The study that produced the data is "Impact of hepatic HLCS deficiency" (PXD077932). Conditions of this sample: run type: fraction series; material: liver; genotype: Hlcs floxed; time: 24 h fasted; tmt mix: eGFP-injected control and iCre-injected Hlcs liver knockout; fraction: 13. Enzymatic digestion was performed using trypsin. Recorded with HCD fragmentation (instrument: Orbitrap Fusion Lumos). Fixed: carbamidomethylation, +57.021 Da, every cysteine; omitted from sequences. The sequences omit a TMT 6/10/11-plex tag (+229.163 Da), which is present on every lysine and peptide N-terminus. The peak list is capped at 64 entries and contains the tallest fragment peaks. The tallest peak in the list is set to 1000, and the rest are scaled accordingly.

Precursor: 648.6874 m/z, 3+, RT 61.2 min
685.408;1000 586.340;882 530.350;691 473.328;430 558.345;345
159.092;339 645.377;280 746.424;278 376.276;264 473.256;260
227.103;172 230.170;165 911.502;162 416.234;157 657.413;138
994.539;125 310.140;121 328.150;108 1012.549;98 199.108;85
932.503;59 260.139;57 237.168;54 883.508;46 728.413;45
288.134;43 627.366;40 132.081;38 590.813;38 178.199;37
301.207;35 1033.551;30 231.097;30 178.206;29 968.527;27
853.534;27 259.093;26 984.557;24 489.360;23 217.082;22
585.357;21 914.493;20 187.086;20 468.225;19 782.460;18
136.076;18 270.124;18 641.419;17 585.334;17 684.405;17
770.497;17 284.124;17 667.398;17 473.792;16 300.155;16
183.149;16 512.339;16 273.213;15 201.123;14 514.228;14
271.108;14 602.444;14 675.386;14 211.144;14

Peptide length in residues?
14 residues.

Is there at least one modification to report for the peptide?
No, none to report.

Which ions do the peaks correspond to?
376.28 [y1]; 473.33 [y2]; 237.17 [y2^2]; 530.35 [y3]; 645.38 [y4]; 746.42 [y5]; 932.50 [y6]; 1033.55 [y7]; 301.21 [b1]; 416.23 [b2]; 473.26 [b3]; 586.34 [b4]; 685.41 [b5]; 782.46 [b6]; 911.50 [b7]; 1012.55 [b8]; 512.34 [y3-18]; 627.37 [y4-18]; 728.41 [y5-18]; 914.49 [y6-18]; 667.40 [b5-18]; 994.54 [b8-18]; 273.21 [a1]; 558.35 [a4]; 657.41 [a5]; 883.51 [a7]; 984.56 [a8]; 199.11 [int(PE-28)]; 217.08 [int(TD)]; 227.10 [int(PE)]; 231.10 [int(ET)]; 260.14 [int(TW-28)]; 270.12 [int(TW-18)]; 288.13 [int(TW)]; 310.14 [int(PET-18)]; 328.15 [int(PET)]; 514.23 [int(PETW)]; 159.09 [W immonium]; 230.17 [whole tag]

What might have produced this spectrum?
ADGIVPETWTDGPK, confident